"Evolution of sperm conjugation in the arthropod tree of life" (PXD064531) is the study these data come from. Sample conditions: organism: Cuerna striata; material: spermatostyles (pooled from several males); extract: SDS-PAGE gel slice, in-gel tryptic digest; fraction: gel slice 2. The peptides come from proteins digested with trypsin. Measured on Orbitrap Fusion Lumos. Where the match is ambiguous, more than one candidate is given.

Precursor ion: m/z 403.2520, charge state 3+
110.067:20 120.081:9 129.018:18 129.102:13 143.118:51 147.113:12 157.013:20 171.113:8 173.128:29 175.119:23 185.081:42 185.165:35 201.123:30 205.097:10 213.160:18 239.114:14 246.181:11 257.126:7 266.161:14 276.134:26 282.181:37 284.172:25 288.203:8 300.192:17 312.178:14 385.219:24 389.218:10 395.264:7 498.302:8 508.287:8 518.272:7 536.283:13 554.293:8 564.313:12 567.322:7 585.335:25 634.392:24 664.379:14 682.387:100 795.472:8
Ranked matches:
1) IVSLIPSITHK (prob. 0.99)
Modifications: none; Calculated mass: 1206.7336 Da; Backbone bonds with an ion: 9 of 10; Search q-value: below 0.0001; Observed mass: 1206.734 Da
Peaks accounted for:
110.067 20 n/a
120.081 9 n/a
129.018 18 n/a
129.102 13 y1-18
143.118 51 n/a
147.113 12 y1
157.013 20 n/a
171.113 8 n/a
173.128 29 internal SL-28
175.119 23 n/a
185.081 42 n/a
185.165 35 a2
201.123 30 internal SL
205.097 10 n/a
213.160 18 b2
239.114 14 internal TH
246.181 11 n/a
257.126 7 n/a
266.161 14 y2-18
276.134 26 n/a
282.181 37 b3-18
284.172 25 y2
288.203 8 n/a
300.192 17 b3
312.178 14 n/a
385.219 24 y3
389.218 10 n/a
395.264 7 b4-18
498.302 8 y4
508.287 8 n/a
518.272 7 n/a
536.283 13 internal PSITH
554.293 8 n/a
564.313 12 n/a
567.322 7 y5-18
585.335 25 y5
634.392 24 n/a
664.379 14 y6-18
682.387 100 y6
795.472 8 y7